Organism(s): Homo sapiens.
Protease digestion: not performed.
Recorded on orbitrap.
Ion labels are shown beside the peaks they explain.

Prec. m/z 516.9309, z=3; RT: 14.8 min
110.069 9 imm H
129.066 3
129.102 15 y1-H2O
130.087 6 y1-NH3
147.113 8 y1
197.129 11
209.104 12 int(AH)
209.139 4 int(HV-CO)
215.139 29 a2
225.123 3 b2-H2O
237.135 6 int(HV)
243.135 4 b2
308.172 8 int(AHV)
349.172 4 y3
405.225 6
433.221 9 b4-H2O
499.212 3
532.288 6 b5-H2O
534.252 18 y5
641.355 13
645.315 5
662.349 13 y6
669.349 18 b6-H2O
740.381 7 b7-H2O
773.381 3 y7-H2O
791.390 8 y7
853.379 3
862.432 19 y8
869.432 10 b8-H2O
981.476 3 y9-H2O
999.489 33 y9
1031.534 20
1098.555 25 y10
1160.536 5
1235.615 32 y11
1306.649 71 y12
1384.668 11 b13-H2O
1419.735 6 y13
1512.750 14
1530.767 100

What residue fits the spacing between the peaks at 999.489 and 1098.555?
The peaks are 99.066 apart, matching valine (V) with residue mass 99.068.

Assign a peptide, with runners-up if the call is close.
EIAHVHAEKGQSDK [very strong]

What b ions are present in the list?
b2.

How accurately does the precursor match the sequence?
Since the calculated m/z is 516.9303, the error works out to +1.1 ppm.

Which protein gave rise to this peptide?
Armadillo-like helical domain-containing protein 4 (ARMH4, Q86TY3), residues 36 to 49.

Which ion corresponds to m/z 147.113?
m/z 147.113 is due to y1, that is, the last residue (K), charge 1+.